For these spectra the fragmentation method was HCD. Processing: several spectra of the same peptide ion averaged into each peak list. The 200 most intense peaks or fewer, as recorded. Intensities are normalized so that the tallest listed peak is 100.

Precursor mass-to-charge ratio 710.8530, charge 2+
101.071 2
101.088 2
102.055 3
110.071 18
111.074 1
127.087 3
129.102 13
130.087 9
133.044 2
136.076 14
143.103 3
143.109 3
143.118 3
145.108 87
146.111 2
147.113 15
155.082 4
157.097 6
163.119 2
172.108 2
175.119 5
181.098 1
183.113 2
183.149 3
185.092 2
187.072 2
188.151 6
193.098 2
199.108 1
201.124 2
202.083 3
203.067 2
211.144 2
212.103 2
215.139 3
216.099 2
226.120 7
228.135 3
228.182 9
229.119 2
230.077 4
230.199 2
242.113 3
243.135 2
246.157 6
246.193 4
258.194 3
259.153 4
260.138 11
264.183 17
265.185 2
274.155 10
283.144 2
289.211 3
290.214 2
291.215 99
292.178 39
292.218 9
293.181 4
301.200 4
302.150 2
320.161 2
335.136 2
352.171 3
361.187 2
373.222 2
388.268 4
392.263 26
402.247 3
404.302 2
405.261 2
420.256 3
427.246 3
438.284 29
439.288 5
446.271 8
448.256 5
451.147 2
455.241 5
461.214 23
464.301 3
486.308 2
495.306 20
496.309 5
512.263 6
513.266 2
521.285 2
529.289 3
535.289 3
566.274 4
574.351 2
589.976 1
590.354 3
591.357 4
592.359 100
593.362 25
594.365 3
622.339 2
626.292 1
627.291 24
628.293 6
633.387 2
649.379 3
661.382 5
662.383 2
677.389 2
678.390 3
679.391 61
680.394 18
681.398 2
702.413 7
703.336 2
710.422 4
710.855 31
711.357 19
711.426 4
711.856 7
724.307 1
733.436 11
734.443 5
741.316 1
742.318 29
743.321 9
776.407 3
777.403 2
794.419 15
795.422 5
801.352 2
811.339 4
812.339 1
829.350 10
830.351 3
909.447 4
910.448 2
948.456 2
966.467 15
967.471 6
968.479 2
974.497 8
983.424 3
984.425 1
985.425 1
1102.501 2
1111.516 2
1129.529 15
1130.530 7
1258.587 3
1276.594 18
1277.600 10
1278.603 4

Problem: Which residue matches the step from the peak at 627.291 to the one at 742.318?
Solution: The residue mass of aspartate (D) is 115.027, which matches the gap of 115.027.

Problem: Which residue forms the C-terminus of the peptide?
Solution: K, that is, lysine.

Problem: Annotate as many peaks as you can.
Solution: y1 291.215; y2 438.284; y3 495.306; y4 592.359; y5 679.391; y6 794.419; y7 909.447; y8 966.467; y9 1129.529; b1 292.178; b2 455.241; b3 512.263; b4 627.291; b5 742.318; b6 829.350; b8 983.424; y4-H2O 574.351; y5-H2O 661.382; y6-H2O 776.407; y8-H2O 948.456; y9-H2O 1111.516; b5-H2O 724.307; b6-H2O 811.339; a1 264.183; a2 427.246; a6 801.352; parent++ 710.855; internal PG-CO 127.087; internal PG 155.082; internal SP-CO 157.097; internal SP 185.092; internal DS 203.067; internal SPG 242.113; internal PGF 302.150; internal YGDD 451.147; imm Y 136.076; intact tag 145.108; intact tag isotope 146.111; a1 isotope 265.185; y1 isotope 292.218; b1 isotope 293.181; y2 isotope 439.288; y3 isotope 496.309; b3 isotope 513.266; y4 isotope 593.362; y4 2nd isotope 594.365; b4 isotope 628.293; y5-H2O isotope 662.383; y5 isotope 680.394; y5 2nd isotope 681.398; parent++ isotope 711.357; parent++ 2nd isotope 711.856; b5 isotope 743.321; y6-H2O isotope 777.403; y6 isotope 795.422; b6-H2O isotope 812.339; b6 isotope 830.351; y7 isotope 910.448; y8 isotope 967.471; y8 2nd isotope 968.479; b8 isotope 984.425; b8 2nd isotope 985.425; y9 isotope 1130.530

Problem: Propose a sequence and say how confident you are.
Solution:
1) [iTRAQ4plex]-FYGDDSPGFK[iTRAQ4plex] (99%)

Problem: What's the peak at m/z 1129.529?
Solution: m/z 1129.529 is labelled y9, which refers to the last 9 residues (YGDDSPGFK), charge 1+.

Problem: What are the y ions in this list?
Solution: y1, y2, y3, y4, y5, y6, y7, y8 and y9.